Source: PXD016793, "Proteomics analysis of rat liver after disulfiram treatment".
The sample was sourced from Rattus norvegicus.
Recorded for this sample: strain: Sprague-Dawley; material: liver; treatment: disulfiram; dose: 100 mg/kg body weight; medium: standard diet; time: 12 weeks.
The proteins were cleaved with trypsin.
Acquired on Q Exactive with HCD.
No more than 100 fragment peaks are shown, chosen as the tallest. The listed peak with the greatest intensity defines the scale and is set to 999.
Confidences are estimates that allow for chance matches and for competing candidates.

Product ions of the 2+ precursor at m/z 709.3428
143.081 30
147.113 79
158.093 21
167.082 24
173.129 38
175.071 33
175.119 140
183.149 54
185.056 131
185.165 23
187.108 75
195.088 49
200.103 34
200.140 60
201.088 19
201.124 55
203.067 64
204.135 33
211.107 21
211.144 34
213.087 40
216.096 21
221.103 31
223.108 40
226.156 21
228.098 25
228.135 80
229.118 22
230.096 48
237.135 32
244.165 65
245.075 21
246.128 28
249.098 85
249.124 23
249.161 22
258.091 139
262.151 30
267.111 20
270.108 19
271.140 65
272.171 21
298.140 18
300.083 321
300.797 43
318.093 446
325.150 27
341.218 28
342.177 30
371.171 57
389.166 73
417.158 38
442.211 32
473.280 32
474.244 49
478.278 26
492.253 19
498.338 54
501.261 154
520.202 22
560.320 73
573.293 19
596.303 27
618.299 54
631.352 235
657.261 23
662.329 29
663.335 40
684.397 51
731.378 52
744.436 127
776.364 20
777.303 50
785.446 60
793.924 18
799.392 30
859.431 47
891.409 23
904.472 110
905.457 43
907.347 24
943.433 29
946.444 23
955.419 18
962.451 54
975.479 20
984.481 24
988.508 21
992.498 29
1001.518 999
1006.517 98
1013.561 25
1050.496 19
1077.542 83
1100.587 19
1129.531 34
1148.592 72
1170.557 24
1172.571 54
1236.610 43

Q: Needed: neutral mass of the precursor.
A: Result 1416.671 Da; calc: (m/z − 1.00728) × 2.

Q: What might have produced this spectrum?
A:
1. DSDVPC[Carbamidomethyl]IASGQLR (confidence 99%)

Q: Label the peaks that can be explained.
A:
  158.093 y(1)-NH3
  175.071 a(2)
  175.119 y(1)
  185.056 b(2)-H2O
  203.067 b(2)
  216.096 internal-ASG
  230.096 internal-PC[Carbamidomethyl]-CO
  258.091 internal-PC[Carbamidomethyl]
  300.083 b(3)-H2O
  318.093 b(3)
  389.166 a(4)
  417.158 b(4)
  442.211 internal-PC[Carbamidomethyl]IA
  473.280 y(4)
  492.253 y(9)-H2O++
  501.261 y(9)++
  560.320 y(5)
  631.352 y(6)
  744.436 y(7)
  904.472 y(8)
  984.481 y(9)-NH3
  1001.518 y(9)
  1100.587 y(10)